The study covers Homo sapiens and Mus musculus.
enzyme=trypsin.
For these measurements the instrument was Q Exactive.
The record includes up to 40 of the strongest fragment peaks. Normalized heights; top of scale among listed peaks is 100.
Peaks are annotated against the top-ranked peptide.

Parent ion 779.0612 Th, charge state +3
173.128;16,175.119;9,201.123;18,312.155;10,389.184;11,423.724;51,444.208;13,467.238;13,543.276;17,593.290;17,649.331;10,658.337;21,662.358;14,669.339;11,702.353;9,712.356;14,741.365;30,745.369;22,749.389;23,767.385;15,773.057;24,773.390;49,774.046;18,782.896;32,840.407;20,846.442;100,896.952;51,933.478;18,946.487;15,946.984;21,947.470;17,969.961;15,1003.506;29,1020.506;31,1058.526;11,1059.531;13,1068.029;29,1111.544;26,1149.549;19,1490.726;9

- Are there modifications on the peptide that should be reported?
  None to report.

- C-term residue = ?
  R (arginine).

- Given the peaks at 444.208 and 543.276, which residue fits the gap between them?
  The two peaks differ by 99.068; this matches valine (V), residue mass 99.068.

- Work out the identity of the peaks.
  173.128 a(2)+, 175.119 y(1)+, 201.123 b(2)+, 312.155 b(3)-H2O+, 389.184 int. MKE, 423.724 y(8)++, 444.208 b(4)+, 467.238 y(9)++, 543.276 b(5)+, 649.331 b(11)-H2O++, 658.337 b(11)++, 662.358 y(6)+, 669.339 y(18)+++, 712.356 y(19)+++, 741.365 y(20)+++, 745.369 b(13)++, 749.389 y(7)+, 773.057 prec-H2O+++, 773.390 prec-NH3+++, 782.896 y(14)++, 840.407 y(15)++, 846.442 y(8)+, 896.952 y(16)++, 933.478 y(9)+, 946.487 y(17)++, 946.984 y(17)++ M+1, 1003.506 y(18)++, 1020.506 y(10)+, 1058.526 b(9)+, 1059.531 b(9)+ M+1, 1068.029 y(19)++, 1111.544 y(20)++, 1149.549 y(11)+

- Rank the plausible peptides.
  1. LSENVIDRMKESSPSGSKSQR (prob. 0.99)